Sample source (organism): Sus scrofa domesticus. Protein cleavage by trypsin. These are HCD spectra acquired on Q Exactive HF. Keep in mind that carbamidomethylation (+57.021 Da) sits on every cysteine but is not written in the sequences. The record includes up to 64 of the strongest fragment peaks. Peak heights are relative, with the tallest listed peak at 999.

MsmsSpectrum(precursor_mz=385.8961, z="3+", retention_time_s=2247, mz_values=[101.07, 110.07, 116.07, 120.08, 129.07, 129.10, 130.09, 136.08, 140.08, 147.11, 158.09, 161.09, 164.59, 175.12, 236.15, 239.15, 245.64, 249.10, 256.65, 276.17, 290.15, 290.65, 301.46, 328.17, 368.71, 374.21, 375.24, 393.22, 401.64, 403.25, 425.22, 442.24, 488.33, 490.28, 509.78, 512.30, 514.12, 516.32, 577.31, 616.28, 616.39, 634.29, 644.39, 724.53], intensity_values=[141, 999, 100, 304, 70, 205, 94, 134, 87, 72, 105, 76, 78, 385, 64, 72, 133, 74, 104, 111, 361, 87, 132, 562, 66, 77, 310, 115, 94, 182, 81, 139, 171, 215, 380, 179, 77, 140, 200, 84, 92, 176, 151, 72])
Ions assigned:
175.12 y1 +R
276.17 y2 +T
375.24 y3 +V
512.30 y4 +H
256.65 y4++
403.25 b3 +RVF
516.32 b4 +L
644.39 b5 +Q
158.09 y1-NH3
368.71 y6-NH3++
442.24 y7-NH3++
239.15 b2-NH3
120.08 b2-NH3++
488.33 a4
616.39 a5
101.07 Imm-Q
110.07 Imm-H
Interpretation: RVFLQHVTR (0.99)
Mods: none; Molecular formula: C52H86N18O12; Theoretical neutral mass: 1154.6673 Da; Backbone bonds with an ion: 6 of 8